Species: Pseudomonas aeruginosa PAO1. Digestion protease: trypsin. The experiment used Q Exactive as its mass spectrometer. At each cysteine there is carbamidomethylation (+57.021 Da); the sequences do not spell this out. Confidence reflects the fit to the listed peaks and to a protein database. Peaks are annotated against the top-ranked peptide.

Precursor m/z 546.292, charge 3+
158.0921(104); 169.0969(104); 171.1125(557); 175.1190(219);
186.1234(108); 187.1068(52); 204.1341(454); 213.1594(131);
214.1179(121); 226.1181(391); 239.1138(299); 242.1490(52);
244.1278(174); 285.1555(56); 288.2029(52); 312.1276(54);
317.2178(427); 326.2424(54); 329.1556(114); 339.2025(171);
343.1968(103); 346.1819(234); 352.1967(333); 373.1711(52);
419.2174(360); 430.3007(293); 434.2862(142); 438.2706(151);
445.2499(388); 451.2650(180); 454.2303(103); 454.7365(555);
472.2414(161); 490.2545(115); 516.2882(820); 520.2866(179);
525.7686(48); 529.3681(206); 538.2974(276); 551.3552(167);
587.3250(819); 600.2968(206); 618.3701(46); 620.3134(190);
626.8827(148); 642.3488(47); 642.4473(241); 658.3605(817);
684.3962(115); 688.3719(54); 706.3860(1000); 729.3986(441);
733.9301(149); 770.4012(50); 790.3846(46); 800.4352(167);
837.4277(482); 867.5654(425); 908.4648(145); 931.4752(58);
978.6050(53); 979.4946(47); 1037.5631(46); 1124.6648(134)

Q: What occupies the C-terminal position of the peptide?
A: Arginine, symbol R.

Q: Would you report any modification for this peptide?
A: The answer is no.

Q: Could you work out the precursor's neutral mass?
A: Mass (neutral) 1635.854 Da, computed as (m/z − 1.00728) × 3.

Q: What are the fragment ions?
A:
- y1 +R, 175.12
- y3 +NG, 346.18
- y4 +V, 445.25
- y5 +A, 516.29
- y6 +A, 587.33
- y7 +A, 658.36
- y8 +A, 729.40
- y9 +A, 800.44
- y10 +M, 931.48
- b2 +TH, 239.11
- b3 +L, 352.20
- b4 +V, 451.27
- b5 +S, 538.30
- b7 +PA, 706.39
- b8 +M, 837.43
- b8++, 419.22
- b9 +A, 908.46
- b9++, 454.74
- b10 +A, 979.49
- b10++, 490.25
- b11++ +A, 525.77
- y1-NH3, 158.09
- y3-NH3, 329.16
- b5-H2O, 520.29
- b7-H2O, 688.37
- int(PA), 169.10
- int(VN-CO), 186.12
- int(VS), 187.11
- int(LV), 213.16
- int(VN), 214.12
- int(AAV), 242.15
- int(AVN), 285.16

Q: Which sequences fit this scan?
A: THLVSPAMAAAAAVNGR, 0.99
Looks chimeric with: AVVDKEQPQLVILGK [z=3] - b2 171.11, y2 204.13, y3 317.22, y4 430.30, y5 529.37, b6 642.35, b7 770.40, y8 867.57, y10 1124.66